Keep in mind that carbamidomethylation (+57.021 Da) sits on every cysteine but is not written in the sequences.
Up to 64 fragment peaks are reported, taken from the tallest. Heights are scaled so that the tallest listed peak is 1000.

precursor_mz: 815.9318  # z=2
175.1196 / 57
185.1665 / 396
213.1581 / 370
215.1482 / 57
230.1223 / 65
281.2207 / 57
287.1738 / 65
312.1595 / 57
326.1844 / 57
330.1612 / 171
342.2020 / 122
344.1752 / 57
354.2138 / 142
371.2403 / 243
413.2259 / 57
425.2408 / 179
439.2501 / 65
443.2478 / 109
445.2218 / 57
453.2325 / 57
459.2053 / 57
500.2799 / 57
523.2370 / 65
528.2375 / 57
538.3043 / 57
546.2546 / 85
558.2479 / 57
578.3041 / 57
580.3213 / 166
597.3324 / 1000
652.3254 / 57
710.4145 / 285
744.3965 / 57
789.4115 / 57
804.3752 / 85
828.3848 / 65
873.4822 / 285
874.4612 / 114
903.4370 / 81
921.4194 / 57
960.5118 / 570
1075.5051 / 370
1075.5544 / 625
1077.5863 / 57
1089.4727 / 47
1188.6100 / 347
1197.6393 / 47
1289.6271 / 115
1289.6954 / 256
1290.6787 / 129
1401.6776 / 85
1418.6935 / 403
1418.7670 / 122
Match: unknown
Observed mass: 1629.849 Da

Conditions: For digestion, trypsin was used. Instrument of acquisition: Orbitrap Fusion.